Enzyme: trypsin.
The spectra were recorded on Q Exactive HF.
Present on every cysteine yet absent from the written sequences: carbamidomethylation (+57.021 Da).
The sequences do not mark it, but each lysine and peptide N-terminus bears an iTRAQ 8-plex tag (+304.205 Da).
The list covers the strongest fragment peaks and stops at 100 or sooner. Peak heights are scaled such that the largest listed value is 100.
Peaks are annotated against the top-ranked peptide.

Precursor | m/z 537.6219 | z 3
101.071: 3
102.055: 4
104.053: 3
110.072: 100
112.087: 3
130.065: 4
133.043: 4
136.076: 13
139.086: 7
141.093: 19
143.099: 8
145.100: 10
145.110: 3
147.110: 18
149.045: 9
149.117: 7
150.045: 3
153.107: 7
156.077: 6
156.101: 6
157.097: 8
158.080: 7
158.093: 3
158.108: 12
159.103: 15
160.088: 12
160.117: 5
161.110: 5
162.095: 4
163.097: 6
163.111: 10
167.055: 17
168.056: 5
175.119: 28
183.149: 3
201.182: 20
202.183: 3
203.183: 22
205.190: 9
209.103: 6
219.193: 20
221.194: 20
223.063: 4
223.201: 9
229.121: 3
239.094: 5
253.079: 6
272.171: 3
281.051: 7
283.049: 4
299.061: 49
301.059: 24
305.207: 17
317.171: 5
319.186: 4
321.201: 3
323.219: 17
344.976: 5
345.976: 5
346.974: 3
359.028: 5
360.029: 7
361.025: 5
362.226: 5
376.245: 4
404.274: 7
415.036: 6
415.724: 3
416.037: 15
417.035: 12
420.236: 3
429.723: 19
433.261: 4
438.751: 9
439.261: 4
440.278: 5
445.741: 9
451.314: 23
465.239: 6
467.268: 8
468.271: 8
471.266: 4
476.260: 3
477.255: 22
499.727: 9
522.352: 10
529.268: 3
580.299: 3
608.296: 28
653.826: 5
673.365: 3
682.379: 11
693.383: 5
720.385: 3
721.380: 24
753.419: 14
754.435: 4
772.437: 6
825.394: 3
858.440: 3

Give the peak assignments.
451.314: y1; 522.352: y2; 682.379: y3; 753.419: y4; 445.741: y5++; 362.226: b1; 477.255: b2; 608.296: b3; 721.380: b4; 858.440: b5; 429.723: b5++; 465.239: b6++; 580.299: a3; 693.383: a4; 104.053: immonium M; 110.072: immonium H; 133.043: immonium C(cam); 305.207: whole tag

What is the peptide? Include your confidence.
GN[Deamidated]MIHACAK (confidence 0.99)

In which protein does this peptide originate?
Gamma-interferon-inducible lysosomal thiol reductase (GILT, E5L4Q1), residues 87 to 95; it is shared, with other genes numbering 1.

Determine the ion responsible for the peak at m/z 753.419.
The identity of the m/z 753.419 peak is y4: the last 4 residues (ACAK), charge 1+.

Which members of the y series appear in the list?
y1, y2, y3, y4 and y5.